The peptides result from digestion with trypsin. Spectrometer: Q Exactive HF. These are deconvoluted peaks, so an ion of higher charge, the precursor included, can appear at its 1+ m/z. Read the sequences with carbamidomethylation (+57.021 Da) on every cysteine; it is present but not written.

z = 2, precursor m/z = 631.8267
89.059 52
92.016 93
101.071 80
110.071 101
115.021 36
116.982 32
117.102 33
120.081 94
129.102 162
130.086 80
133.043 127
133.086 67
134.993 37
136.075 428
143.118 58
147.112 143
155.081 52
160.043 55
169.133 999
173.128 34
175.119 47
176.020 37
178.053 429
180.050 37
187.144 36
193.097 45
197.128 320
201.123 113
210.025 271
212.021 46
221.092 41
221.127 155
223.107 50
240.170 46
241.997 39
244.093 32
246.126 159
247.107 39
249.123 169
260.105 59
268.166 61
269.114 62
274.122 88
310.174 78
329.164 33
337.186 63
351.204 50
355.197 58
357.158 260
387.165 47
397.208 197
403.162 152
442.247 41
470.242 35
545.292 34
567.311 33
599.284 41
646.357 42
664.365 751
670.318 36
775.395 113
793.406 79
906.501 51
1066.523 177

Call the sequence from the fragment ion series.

Precursor record: m/z 631.8267 | charge 2+ | neutral mass 1261.639 Da.

y ladder as read from the C-terminus, with water plus a proton (19.018) as the base:
y1 147.112: +128.094 = K
y2 310.174: +163.062 = Y
y3 397.208: +87.034 = S
y5 567.311: +170.103 = possibly A + V, or G + L/I (order not shown)
y6 664.365: +97.054 = P
y7 793.406: +129.041 = E
y9 1066.523: +273.117 = possibly C(+57.02) + L/I, or S + W (order not shown)
From the final y ion to the whole peptide (MH+): 196.12 = possibly P + V (order not shown)

Start at 1.007 (a proton) and follow the b series from the N-terminus:
b2 197.128: +196.121 = possibly P + V (order not shown)
b3 357.158: +160.030 = C(+57.02)
b4 470.242: +113.084 = L/I
b5 599.284: +129.042 = E

From these steps alone: <196.121>CLEP<170.103>SYK. Any L could be I.

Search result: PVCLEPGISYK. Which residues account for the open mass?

Gap 196.121 -> PV (196.121)
Gap 170.103 -> GI (170.106)
Its calculated mass is 1261.638 Da, and the precursor gives 1261.639.

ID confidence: 99%
What each peak is: 147.112 y_1, 310.174 y_2, 397.208 y_3, 567.311 y_5, 664.365 y_6, 793.406 y_7, 1066.523 y_9, 197.128 b_2, 357.158 b_3, 470.242 b_4, 599.284 b_5, 129.102 y_1-H2O, 130.086 y_1-NH3, 646.357 y_6-H2O, 775.395 y_7-H2O, 169.133 a_2, 329.164 a_3, 442.247 a_4, 155.081 int. PG, 173.128 int. IS-CO, 201.123 int. IS, 246.126 int. CL-CO, 260.105 int. VC, 268.166 int. PGI, 274.122 int. CL, 355.197 int. PGIS, 403.162 int. CLE, 133.043 immonium C(cam), 136.075 immonium Y